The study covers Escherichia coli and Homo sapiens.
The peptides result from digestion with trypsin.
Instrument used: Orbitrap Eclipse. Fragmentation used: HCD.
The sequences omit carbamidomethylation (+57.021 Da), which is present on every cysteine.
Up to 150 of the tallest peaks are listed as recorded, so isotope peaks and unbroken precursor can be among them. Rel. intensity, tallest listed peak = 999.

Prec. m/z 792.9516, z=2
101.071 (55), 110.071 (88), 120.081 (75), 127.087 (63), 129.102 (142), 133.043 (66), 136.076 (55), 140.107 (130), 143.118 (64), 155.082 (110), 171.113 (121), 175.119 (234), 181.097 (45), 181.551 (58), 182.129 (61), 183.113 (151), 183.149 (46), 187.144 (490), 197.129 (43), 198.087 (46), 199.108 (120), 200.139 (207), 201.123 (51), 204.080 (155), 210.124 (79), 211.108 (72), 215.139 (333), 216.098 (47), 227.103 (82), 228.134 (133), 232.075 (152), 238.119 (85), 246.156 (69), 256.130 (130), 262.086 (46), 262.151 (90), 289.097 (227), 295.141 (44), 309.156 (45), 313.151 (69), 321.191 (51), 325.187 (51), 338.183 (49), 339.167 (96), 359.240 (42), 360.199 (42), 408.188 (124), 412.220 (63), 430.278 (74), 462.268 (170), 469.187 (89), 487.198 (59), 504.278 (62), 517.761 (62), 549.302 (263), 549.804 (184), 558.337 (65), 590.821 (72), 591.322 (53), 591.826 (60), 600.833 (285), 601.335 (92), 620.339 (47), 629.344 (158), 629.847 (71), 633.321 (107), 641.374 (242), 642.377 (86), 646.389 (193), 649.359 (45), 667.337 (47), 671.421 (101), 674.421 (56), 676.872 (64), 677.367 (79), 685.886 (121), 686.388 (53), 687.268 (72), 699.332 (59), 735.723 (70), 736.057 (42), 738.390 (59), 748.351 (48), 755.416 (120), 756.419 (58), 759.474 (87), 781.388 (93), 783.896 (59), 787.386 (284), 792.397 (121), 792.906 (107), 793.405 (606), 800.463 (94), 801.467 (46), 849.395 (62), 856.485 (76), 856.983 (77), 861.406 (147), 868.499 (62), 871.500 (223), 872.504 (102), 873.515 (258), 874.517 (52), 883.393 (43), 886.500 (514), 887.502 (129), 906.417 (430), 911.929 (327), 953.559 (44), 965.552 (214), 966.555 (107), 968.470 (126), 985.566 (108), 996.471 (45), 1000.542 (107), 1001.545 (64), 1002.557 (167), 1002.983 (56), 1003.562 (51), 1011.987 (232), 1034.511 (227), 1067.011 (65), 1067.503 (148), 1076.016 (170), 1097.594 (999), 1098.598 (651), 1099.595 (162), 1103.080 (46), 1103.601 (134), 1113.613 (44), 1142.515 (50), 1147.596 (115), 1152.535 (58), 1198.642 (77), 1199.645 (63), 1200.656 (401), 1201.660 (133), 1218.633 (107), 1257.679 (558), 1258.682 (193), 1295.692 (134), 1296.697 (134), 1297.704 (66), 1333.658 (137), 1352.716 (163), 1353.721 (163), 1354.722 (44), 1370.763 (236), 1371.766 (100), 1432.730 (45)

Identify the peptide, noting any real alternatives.
TILGPTENIK[Propionyl]SISR (very likely)

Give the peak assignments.
175.119 = y1+ | 187.144 = a2+ | 197.129 = b2-H2O+ | 215.139 = b2+ | 238.119 = internal-GPT-H2O | 256.130 = internal-GPT | 262.151 = y2+ | 462.268 = y4+ | 600.833 = y10++ | 601.335 = y10++ M+1 | 620.339 = y11-H2O++ | 629.344 = y11++ | 629.847 = y11++ M+1 | 646.389 = y5+ | 677.367 = y12-NH3++ | 685.886 = y12++ | 686.388 = y12++ M+1 | 759.474 = y6+ | 856.485 = y7-NH3+ | 873.515 = y7+ | 874.517 = y7+ M+1 | 1002.557 = y8+ | 1003.562 = y8+ M+1 | 1103.601 = y9+ | 1200.656 = y10+ | 1201.660 = y10+ M+1 | 1257.679 = y11+ | 1258.682 = y11+ M+1 | 1370.763 = y12+ | 1371.766 = y12+ M+1

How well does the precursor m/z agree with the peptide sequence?
Calculated m/z 792.9514 implies an error of +0.2 ppm.